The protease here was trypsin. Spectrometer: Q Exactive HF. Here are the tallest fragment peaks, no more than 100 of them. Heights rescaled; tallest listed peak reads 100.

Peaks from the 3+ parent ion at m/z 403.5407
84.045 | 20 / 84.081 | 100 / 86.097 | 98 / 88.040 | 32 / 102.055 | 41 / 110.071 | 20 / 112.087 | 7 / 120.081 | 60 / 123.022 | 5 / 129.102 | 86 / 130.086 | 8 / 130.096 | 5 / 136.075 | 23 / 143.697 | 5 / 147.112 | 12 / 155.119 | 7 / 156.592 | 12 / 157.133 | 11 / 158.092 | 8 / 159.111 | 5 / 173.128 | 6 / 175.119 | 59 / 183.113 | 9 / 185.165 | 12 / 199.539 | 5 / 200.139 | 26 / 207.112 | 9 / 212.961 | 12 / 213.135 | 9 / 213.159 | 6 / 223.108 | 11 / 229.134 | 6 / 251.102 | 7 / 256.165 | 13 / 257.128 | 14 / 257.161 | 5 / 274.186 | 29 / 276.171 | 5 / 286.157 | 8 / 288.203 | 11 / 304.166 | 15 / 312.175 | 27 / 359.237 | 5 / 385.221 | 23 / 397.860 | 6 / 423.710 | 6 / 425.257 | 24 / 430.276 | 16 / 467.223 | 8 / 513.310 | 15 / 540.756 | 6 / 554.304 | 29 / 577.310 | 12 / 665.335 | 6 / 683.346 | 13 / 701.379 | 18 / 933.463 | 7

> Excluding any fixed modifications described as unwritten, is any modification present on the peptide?
Nope.

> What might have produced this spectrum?
- KFSYEELHR - confident, 99%

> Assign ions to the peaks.
84.05 is imm. E-H2O | 84.08 is imm. K-NH3 | 86.10 is imm. L/I | 102.06 is imm. E | 110.07 is imm. H | 112.09 is imm. R-NH3 | 120.08 is imm. F | 136.08 is imm. Y | 156.59 is y2^2+ | 158.09 is y1-NH3 | 175.12 is y1 | 213.14 is y3^2+ | 276.17 is b2 | 312.18 is y2 | 397.86 is precursor-NH3^3+ | 423.71 is y6^2+ | 425.26 is y3 | 467.22 is y7^2+ | 540.76 is y8^2+ | 554.30 is y4 | 665.34 is y5-H2O | 683.35 is y5

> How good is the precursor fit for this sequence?
Against the calculated m/z of 403.5401, the error is +1.4 ppm.